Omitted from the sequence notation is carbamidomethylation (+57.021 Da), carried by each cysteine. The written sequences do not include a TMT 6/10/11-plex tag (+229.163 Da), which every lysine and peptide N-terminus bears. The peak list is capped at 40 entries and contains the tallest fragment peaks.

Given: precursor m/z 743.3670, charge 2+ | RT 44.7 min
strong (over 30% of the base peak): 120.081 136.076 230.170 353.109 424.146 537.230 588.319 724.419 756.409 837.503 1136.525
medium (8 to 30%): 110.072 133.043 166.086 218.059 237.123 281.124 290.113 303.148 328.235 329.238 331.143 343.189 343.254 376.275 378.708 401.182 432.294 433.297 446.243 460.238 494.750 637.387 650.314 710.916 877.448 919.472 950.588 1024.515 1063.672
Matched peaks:
166.086  y1
237.123  y2
588.319  b4
756.409  b6
919.472  b7
1136.525  b9
331.143  internal-CGI
120.081  imm(F)
133.043  imm(C(cam))
136.076  imm(Y)
230.170  cleaved tag
Leading candidate: ETGAPAYCGIAF (prob. 0.99)
Formula: C64[13C]4H101N14[15N]O20S; Monoisotopic mass: 1484.7173 Da; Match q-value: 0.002; Peptide ends: one end was not made by the enzyme; Residues whose order the peaks leave open: E1-A4, P5-A6, C8-G9

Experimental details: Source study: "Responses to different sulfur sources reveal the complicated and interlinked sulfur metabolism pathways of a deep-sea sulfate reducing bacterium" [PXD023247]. Species sampled: Oceanidesulfovibrio marinus. Conditions of this sample: run type: fraction series; strain: CS1; material: cells. The enzyme used for digestion was trypsin. MS instrument: Q Exactive Plus | fragmentation: HCD.